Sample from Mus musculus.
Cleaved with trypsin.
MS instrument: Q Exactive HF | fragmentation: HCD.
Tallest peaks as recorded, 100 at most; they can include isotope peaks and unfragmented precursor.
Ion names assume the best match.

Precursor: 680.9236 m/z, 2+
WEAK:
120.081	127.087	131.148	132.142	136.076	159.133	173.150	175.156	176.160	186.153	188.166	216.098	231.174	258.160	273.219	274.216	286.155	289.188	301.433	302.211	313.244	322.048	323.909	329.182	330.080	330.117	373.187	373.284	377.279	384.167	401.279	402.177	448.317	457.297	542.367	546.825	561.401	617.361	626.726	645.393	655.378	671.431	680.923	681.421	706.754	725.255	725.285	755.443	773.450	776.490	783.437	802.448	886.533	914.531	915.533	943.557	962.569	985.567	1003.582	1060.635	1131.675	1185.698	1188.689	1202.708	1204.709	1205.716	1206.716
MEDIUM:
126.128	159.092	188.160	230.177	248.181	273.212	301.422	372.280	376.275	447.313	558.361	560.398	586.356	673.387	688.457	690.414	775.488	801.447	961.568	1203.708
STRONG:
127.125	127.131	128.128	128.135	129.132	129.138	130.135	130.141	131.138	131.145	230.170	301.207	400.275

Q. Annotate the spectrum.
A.
* 376.275 = y1 +K[TMT6plex]
* 447.313 = y2 +A
* 560.398 = y3 +L
* 688.457 = y4 +Q
* 775.488 = y5 +S
* 961.568 = y6 +W
* 1060.635 = y7 +V
* 301.207 = b1 +[TMT6plex]-A
* 400.275 = b2 +V
* 586.356 = b3 +W
* 673.387 = b4 +S
* 801.447 = b5 +Q
* 914.531 = b6 +L
* 985.567 = b7 +A
* 671.431 = y4-NH3
* 943.557 = y6-H2O
* 655.378 = b4-H2O
* 783.437 = b5-H2O
* 273.212 = a1
* 372.280 = a2
* 558.361 = a3
* 645.393 = a4
* 773.450 = a5
* 886.533 = a6
* 680.923 = precursor++
* 216.098 = SQ internal
* 258.160 = VW-CO internal
* 286.155 = VW internal
* 329.182 = SQL internal
* 373.187 = VWS internal
* 384.167 = WSQ-H2O internal
* 402.177 = WSQ internal
* 159.092 = imm. W
* 230.170 = tag ion
* 126.128 = reporter ion
* 127.125 = reporter ion
* 127.131 = reporter ion
* 128.128 = reporter ion
* 128.135 = reporter ion
* 129.132 = reporter ion
* 129.138 = reporter ion
* 130.135 = reporter ion
* 130.141 = reporter ion
* 131.138 = reporter ion
* 131.145 = reporter ion
* 131.148 = reporter ion
* 132.142 = reporter ion 13C
* 231.174 = tag ion 13C
* 274.216 = a1 13C
* 302.211 = b1 13C
* 373.284 = a2 13C
* 377.279 = y1 13C
* 401.279 = b2 13C
* 448.317 = y2 13C
* 561.401 = y3 13C
* 681.421 = precursor++ 13C
* 776.490 = y5 13C
* 802.448 = b5 13C
* 915.533 = b6 13C
* 962.569 = y6 13C

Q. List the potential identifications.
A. [TMT6plex]-AVWSQLAK[TMT6plex] [99%]

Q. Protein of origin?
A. Clathrin heavy chain 1 (Cltc, Q68FD5), residues 1106 to 1113; the same sequence is also encoded elsewhere (other genes: 1).

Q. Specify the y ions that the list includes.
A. y1, y2, y3, y4, y5, y6 and y7.

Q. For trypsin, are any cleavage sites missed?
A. No missed sites.

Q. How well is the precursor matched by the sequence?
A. The expected m/z is 680.9213, making the error +3.4 ppm.